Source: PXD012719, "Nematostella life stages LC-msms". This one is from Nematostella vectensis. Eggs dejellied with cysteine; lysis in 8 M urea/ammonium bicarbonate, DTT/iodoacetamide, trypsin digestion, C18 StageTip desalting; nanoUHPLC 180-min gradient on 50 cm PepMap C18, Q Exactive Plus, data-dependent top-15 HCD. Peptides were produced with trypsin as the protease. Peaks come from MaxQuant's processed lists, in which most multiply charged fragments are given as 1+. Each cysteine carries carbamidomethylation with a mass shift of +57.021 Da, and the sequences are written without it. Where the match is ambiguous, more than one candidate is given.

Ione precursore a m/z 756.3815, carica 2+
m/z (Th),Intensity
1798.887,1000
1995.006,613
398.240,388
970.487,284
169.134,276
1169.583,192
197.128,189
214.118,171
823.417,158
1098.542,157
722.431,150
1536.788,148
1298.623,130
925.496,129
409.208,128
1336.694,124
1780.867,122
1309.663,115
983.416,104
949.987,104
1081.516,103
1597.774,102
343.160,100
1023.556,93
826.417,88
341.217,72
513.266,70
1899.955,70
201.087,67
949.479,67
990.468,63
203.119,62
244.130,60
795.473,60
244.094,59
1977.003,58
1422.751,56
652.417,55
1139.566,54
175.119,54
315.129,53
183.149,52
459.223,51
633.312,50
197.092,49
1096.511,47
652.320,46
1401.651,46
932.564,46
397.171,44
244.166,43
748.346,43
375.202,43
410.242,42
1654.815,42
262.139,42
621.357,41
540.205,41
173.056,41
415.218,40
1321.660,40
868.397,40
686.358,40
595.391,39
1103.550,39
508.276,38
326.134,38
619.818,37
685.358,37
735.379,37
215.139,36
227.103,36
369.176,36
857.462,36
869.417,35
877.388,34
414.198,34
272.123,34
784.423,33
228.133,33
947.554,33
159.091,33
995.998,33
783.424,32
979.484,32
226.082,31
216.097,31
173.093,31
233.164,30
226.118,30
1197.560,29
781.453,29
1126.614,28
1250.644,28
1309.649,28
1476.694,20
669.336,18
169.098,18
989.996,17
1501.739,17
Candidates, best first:
- VNEAQFSDLVFDK	good, 90%
Calculated mass: 1510.7304 Da; Precursor error: +11.9 ppm; Cleavages seen: 9 of 12; Source protein: Tudor domain-containing protein (NEMVEDRAFT_v1g245679, A7SJJ0); Position in protein: 994-1006; Organism: Nematostella vectensis; Neutral mass: 1510.748 Da; Residues the ladder does not order: V1-N2, S7-D8, D12-K13
Labelled peaks: 262.139 y2 +DK | 409.208 y3 +F | 508.276 y4 +V | 621.357 y5 +L | 823.417 y7 +SD | 970.487 y8 +F | 1098.542 y9 +Q | 1169.583 y10 +A | 1298.623 y11 +E | 214.118 b2 +VN | 343.160 b3 +E | 414.198 b4 +A | 244.130 y2-18 | 1081.516 y9-17 | 197.092 b2-17 | 326.134 b3-17 | 397.171 b4-17 | 315.129 internal NEA | 415.218 internal SDLV